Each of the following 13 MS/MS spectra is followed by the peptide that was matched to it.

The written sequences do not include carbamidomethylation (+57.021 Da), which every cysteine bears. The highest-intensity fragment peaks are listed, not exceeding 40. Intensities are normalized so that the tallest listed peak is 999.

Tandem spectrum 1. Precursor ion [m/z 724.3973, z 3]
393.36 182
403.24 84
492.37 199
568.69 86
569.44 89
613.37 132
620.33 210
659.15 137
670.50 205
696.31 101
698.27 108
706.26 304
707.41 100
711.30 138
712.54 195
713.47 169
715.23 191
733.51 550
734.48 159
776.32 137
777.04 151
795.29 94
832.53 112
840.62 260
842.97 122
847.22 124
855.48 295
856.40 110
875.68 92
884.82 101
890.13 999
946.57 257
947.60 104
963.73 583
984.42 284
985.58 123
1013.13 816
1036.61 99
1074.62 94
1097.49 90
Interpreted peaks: y3 +FVK = 393.36 | y4 +V = 492.37 | y5 +Q = 620.33 | y6 +L = 733.51 | y7 +V = 832.53 | y8 +N = 946.57 | y9 +Q = 1074.62 | y11^2+ +EI = 659.15 | b3 +LCE = 403.24 | b5 +PL = 613.37 | b7 +LE = 855.48 | b8 +E = 984.42 | b11^2+ +IQN = 670.50 | b14^2+ +VLQ = 840.62 | b15^2+ +V = 890.13 | b16^2+ +F = 963.73 | b17^2+ +V = 1013.13 | y6 isotope = 734.48 | b7 isotope = 856.40 | y8 isotope = 947.60 | b8 isotope = 985.58
Possible sequences:
1. LCEPLLEEIQNVLQVFVK	0.99

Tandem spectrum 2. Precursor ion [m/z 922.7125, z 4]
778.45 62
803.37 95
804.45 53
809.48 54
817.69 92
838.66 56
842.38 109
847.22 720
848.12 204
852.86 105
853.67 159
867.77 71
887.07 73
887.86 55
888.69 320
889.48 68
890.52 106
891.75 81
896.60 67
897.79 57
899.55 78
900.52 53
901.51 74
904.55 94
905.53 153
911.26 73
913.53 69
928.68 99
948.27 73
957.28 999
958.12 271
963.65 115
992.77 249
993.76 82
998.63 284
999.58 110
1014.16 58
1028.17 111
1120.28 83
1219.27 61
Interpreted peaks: y7 = 890.52 | y14^2+ = 847.22 | y15^2+ +Y = 928.68 | y16^2+ +G = 957.28 | y17^2+ +A = 992.77 | y18^2+ +A = 1028.17 | b7 = 842.38 | b8 +G = 899.55 | b16^2+ = 888.69 | b9 or b18^2+ = 998.63 | b8 isotope = 900.52
Possible sequences:
1. AVDWWALGVLVYEMAAGYPPFFADQPIQIYEK	0.90

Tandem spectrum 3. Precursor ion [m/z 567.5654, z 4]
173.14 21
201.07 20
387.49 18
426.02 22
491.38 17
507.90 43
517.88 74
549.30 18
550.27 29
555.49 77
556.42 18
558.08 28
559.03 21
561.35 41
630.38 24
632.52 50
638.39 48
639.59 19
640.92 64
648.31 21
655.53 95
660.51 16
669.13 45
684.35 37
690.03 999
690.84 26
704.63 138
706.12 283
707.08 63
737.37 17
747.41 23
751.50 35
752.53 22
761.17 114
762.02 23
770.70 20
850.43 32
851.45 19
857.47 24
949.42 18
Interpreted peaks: y12^2+ = 669.13 | y13^2+ +A = 704.63 | y14^2+ +L = 761.17 | y19^3+ = 690.03 | b2 +SI = 201.07 | b6 = 648.31 | b7 +V = 747.41 | b6-18 = 630.38 | a2 = 173.14
Possible sequences:
1. SIFGENVLANLSIEKPAHLSK	0.90

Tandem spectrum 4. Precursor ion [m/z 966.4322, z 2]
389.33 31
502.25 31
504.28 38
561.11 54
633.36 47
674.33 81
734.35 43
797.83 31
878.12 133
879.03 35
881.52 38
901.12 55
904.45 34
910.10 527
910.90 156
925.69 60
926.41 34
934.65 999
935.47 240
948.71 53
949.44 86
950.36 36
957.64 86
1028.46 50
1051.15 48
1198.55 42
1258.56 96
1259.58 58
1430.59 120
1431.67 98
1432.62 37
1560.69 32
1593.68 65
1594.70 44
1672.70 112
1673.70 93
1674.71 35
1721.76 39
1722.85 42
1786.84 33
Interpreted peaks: y4 = 504.28 | y5 +E = 633.36 | y6 +T = 734.35 | y7 +F = 881.52 | y8 +M[+15.9949] = 1028.46 | y10 +TE = 1258.56 | y12 +GD = 1430.59 | y13 +Y = 1593.68 | y13^2+ = 797.83 | y15 +GA = 1721.76 | y16^2+ +P = 910.10 | b5 = 502.25 | b7 +GD = 674.33 | b9 +TE = 904.45 | b11 +M[+15.9949]F = 1198.55 | b15 = 1672.70 | parent-18^2+ = 957.64 | y10 isotope = 1259.58 | y12 isotope = 1431.67 | y13 isotope = 1594.70 | b15 isotope = 1673.70 | y15 isotope = 1722.85
Possible sequences:
1. IPGAYGDTEM[+15.9949]FTEEDIK	0.99

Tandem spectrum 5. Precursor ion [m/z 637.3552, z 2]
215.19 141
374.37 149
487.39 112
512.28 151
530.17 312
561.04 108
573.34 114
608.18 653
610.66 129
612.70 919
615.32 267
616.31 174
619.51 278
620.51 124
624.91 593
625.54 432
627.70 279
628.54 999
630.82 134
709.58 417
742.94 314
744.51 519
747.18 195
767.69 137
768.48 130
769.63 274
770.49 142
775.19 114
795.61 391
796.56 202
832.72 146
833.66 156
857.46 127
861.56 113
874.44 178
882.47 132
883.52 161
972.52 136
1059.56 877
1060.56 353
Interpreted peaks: y3 +NLK = 374.37 | y4 +L = 487.39 | y5 +Q = 615.32 | y6 +E = 744.51 | y7 +I = 857.46 | y8 +D = 972.52 | y9 +S = 1059.56 | b2 +TL = 215.19 | b5-18 = 512.28 | b8-18 = 882.47 | b8-17 = 883.52 | b5 or y9^2+ = 530.17 | parent-18^2+ = 628.54 | y9 isotope = 1060.56
Possible sequences:
1. TLSDIEQLNLK	0.99

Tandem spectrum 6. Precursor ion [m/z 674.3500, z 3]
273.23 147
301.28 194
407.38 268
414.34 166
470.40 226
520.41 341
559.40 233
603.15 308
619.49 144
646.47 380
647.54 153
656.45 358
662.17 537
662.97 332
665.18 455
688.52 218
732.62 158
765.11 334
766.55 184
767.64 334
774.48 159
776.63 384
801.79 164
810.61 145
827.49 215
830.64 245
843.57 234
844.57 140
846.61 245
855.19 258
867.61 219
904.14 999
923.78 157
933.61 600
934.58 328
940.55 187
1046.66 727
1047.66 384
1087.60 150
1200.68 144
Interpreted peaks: y6 = 646.47 | y8 +GA = 774.48 | y15^2+ = 776.63 | b4 = 470.40 | b13^2+ = 688.52 | b17^2+ = 867.61 | b15-18^2+ = 766.55 | y5 or y11^2+ = 559.40 | y6 isotope = 647.54
Possible sequences:
1. LGLWPSSYDLDGASSALLR	0.90

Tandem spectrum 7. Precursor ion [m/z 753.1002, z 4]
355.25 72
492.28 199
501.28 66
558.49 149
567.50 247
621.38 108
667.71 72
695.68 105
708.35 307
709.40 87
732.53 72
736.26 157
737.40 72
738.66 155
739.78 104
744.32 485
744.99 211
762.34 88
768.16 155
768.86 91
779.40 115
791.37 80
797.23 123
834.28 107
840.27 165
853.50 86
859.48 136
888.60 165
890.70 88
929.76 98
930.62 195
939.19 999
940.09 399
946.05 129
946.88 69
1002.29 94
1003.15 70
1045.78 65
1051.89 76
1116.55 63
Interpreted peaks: y4 = 492.28 | y5 +E = 621.38 | y6 +S = 708.35 | y7 +A = 779.40 | y18^3+ = 667.71 | b16^2+ = 888.60 | b17^2+ +T = 939.19 | b19^2+ +PQ = 1051.89 | b21^3+ +EA = 768.16 | b22^3+ +S = 797.23 | b23^3+ +E = 840.27 | y10^2+ or a5 = 567.50 | y7-17 or b21-18^3+ = 762.34 | b26^3+ or y26-18^3+ = 946.05 | y6 isotope = 709.40
Possible sequences:
1. RLDLPEGNDGWQAHDATPQEASEGIM[+15.9949]R	0.90

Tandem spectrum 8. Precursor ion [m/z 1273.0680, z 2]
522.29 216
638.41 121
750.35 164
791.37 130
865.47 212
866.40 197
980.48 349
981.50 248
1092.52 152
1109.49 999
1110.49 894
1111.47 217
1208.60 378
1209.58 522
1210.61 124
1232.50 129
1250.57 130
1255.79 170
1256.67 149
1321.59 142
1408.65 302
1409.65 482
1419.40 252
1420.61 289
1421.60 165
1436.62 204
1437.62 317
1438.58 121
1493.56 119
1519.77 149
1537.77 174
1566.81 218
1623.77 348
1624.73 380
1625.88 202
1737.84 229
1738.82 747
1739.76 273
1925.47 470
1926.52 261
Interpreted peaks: y4 = 522.29 | y6 +LD = 750.35 | y7 +D = 865.47 | y8 +D = 980.48 | y9 +E = 1109.49 | y10 +V = 1208.60 | y12 +EA = 1408.65 | y14 +SQ = 1623.77 | y15 +N = 1737.84 | b12 = 1436.62 | y9-17 = 1092.52 | y13-17 = 1519.77 | b6-17 = 791.37 | y8 isotope = 981.50 | y14 isotope = 1624.73
Possible sequences:
1. LCNAYWNSQEAVEDDLDALYR	0.90

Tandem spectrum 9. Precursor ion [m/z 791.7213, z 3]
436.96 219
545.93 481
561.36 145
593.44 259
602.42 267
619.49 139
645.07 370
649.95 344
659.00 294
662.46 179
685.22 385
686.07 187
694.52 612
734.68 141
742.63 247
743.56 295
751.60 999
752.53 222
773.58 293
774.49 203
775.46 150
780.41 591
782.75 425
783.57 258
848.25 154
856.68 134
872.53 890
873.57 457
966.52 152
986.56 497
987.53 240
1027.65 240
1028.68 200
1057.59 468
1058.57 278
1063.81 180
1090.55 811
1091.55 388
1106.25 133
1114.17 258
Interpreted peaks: y5 = 561.36 | y6 +T = 662.46 | y8 +PL = 872.53 | y8^2+ = 436.96 | y9 +N = 986.56 | y10 +A = 1057.59 | b11^2+ = 602.42 | b12^2+ +I = 659.00 | b13^2+ +A = 694.52 | b14^2+ +N = 751.60 | b16^2+ +PL = 856.68 | b20^2+ = 1063.81 | b21^2+ +T = 1114.17 | b11-18^2+ = 593.44 | b12-18^2+ = 649.95 | y8 isotope = 873.57 | y9 isotope = 987.53 | y10 isotope = 1058.57
Possible sequences:
1. SGPSDM[+15.9949]HIFQSIANPLTNQATK	0.90

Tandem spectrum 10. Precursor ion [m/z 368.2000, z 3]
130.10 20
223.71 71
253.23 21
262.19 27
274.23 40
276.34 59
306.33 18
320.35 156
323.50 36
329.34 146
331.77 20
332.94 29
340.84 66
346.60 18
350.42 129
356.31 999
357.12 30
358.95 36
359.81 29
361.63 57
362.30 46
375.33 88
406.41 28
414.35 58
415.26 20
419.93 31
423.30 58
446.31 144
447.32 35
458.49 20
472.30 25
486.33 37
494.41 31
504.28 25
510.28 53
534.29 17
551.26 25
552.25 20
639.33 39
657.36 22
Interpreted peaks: y2 +VR = 274.23 | y3 +T = 375.33 | y4 +A = 446.31 | y4^2+ = 223.71 | b5 = 657.36 | b5^2+ = 329.34 | b5-18^2+ = 320.35 | y4 isotope = 447.32
Possible sequences:
1. ERELEATVR	0.98

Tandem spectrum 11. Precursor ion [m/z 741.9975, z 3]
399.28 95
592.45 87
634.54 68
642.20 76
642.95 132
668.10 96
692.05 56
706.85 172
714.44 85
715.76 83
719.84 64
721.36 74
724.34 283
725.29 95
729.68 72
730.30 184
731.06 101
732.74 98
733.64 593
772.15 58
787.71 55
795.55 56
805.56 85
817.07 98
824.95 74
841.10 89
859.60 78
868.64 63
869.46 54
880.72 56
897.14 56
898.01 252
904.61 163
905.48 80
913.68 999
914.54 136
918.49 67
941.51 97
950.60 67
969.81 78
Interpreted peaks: y6 = 592.45 | y13^2+ = 692.05 | y14^2+ +C = 772.15 | y16^2+ +PW = 913.68 | b4 = 399.28 | b8 = 941.51 | b14^2+ = 817.07 | y16-18^2+ = 904.61
Possible sequences:
1. ANNVPWCVIGDENYGEGSSR	0.90

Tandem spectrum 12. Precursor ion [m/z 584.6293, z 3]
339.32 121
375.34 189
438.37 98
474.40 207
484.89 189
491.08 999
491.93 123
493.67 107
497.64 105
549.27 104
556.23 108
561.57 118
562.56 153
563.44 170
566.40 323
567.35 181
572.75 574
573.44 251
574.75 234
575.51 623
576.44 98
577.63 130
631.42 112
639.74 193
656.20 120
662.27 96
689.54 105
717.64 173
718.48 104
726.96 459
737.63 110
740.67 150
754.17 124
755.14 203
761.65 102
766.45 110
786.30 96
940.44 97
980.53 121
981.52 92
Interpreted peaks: y3 +VTR = 375.34 | y4 +V = 474.40 | y6 +NE = 717.64 | y13^2+ = 726.96 | b6 = 766.45 | b10^2+ = 575.51 | b11^2+ +E = 639.74 | b12^2+ +V = 689.54 | b10-18^2+ = 566.40 | y6 isotope = 718.48
Possible sequences:
1. WIDVHDPATNEVVTR	0.90

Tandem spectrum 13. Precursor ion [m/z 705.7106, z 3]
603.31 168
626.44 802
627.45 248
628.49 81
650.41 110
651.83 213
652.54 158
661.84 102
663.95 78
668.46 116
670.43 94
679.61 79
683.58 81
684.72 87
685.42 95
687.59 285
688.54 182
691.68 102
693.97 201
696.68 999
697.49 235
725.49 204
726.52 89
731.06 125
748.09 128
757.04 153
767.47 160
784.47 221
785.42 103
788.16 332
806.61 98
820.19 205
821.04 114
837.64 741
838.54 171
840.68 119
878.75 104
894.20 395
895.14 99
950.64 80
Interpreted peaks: y5 = 603.31 | y11^2+ = 651.83 | y12^2+ +A = 687.59 | y13^2+ +S = 731.06 | y14^2+ +N = 788.16 | y15^2+ +V = 837.64 | y16^2+ +I = 894.20 | y17^2+ +L = 950.64 | b15^2+ = 757.04 | b16^2+ +V = 806.61
Possible sequences:
1. GGTLIVNSAPFRDALVEAER	0.90

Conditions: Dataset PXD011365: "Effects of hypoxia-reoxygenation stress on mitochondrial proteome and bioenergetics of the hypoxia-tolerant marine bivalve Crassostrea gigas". Organism(s): Magallana gigas. Proteins were digested with trypsin. Fragment tolerance: 0.5 m/z.